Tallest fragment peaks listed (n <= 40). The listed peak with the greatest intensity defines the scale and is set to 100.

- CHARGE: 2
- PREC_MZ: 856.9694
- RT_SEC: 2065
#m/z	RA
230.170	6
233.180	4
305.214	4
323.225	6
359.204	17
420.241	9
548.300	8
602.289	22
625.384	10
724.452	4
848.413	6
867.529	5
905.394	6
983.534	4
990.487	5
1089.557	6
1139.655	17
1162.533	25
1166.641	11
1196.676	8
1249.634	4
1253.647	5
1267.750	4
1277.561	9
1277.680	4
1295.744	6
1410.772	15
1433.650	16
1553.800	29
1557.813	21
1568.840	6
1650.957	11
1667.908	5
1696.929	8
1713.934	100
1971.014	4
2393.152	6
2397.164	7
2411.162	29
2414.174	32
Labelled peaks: 625.384: y3 +SSK(+304.21); 724.452: y4 +V; 420.241: b1 +(+304.21)-D; 548.300: b2 +Q; 305.214: intact tag
Candidate peptides:
1) (+304.21)-DQPSDAAVSSK(+304.21) (prob. 90%)
Modified residues: a TMTpro tag on the N-terminus and a TMTpro tag on K11
Molecular formula: C60[13C]14H123N15[15N]4O26
Calculated mass: 1711.9238 Da
Precursor mass error: +0.3 ppm
Share of listed intensity explained: 7%
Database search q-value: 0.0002
From protein: Mitogen-activated protein kinase 9 (Mapk9, P49186)
Location: 373-383
Organism: Rattus norvegicus
Order not fixed by the main ion series: P3-A7, S9-K11

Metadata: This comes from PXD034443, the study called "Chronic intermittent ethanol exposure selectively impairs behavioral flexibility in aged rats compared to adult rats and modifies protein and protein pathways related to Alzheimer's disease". The sample under study is from Rattus norvegicus. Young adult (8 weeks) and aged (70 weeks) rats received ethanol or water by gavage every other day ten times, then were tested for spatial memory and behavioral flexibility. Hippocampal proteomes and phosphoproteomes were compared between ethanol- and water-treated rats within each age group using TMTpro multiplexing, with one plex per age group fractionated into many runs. The sample: material: hippocampus; time: aged (70 weeks old at start); tmt mix: ethanol gavage and water gavage rats; fraction: 16. Enzyme used for proteolysis: trypsin. The data come from Q Exactive HF.